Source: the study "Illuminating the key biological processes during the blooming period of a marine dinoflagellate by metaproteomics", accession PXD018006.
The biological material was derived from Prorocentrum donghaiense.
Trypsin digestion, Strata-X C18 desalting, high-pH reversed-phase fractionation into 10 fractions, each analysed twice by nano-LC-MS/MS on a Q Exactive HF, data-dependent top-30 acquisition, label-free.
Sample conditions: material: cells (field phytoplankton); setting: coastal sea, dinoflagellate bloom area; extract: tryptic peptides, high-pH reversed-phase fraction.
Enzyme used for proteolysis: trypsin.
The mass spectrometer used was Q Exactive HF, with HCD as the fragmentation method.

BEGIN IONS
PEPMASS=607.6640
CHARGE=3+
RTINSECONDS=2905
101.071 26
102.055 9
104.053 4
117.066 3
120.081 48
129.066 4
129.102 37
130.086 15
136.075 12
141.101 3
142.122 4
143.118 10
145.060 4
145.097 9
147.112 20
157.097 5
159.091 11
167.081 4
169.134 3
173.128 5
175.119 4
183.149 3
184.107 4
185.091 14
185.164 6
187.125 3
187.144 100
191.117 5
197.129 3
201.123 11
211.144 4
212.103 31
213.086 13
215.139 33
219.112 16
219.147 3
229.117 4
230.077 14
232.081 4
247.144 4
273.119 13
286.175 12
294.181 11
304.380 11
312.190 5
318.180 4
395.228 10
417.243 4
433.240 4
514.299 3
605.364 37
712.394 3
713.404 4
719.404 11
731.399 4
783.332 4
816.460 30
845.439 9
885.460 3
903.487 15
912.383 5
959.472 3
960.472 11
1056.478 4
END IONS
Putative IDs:
  TIAFVEGSLSPNPITFK	50%
  TIAFVEGSLSPNPLTFK	50%
Mass alone cannot separate the I and L versions.
Observed mass: 1819.970 Da
Ions assigned (top candidate): 102.06 -> imm E, 117.07 -> GS-CO internal, 120.08 -> imm F, 129.10 -> y1-H2O, 130.09 -> y1-NH3, 145.06 -> GS internal, 147.11 -> y1, 157.10 -> SP-CO internal, 167.08 -> SP-H2O internal, 173.13 -> SL-CO internal, 183.15 -> PI-CO internal, 184.11 -> PN-CO internal, 185.09 -> SP internal, 187.14 -> a2, 191.12 -> AF-CO internal, 197.13 -> b2-H2O, 201.12 -> SL internal, 211.14 -> PI internal, 212.10 -> PN internal, 215.14 -> b2, 219.11 -> AF internal, 219.15 -> FV-CO internal, 229.12 -> VE internal, 247.14 -> FV internal, 286.18 -> b3, 294.18 -> y2, 312.19 -> PIT internal, 318.18 -> AFV internal, 395.23 -> y3, 433.24 -> b4, 514.30 -> b5-H2O, 605.36 -> y5, 719.40 -> y6, 816.46 -> y7, 903.49 -> y8